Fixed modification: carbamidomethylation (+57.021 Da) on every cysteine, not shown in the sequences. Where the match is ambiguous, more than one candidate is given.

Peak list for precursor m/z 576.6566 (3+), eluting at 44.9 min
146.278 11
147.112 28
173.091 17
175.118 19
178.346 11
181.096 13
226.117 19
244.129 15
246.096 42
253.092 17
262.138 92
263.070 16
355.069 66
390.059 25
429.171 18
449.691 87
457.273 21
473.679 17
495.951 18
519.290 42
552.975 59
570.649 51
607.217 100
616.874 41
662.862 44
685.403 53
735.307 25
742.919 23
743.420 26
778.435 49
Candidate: ATADHTFALILAATRR - very likely
Elemental formula: C76H126N24O22
Calculated monoisotopic mass: 1726.9479 Da
Precursor mass error: +0.1 ppm
Backbone bonds with an ion: 6 of 15
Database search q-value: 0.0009
Source protein: D-isomer specific 2-hydroxyacid dehydrogenase NAD-binding protein (MSMEI_2469, I7G083)
Location: 102-117
Taxon: Mycolicibacterium smegmatis
Measured neutral mass: 1726.948 Da
Residues whose order the peaks leave open: T6-R15
Interpreted peaks:
173.091 → b(2)
175.118 → y(1)
226.117 → b(3)-18
244.129 → b(3)
519.290 → y(14)(3+)
552.975 → y(15)(3+)
570.649 → p-18(3+)
616.874 → y(11)(2+)
685.403 → y(12)(2+)
742.919 → y(13)(2+)
743.420 → y(13)(2+) M+1
778.435 → y(14)(2+)

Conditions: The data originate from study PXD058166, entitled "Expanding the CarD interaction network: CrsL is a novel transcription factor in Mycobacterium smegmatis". The sample was sourced from Mycolicibacterium smegmatis. Digestion protease: trypsin. The instrument was Orbitrap Fusion Lumos, and the fragmentation method was HCD.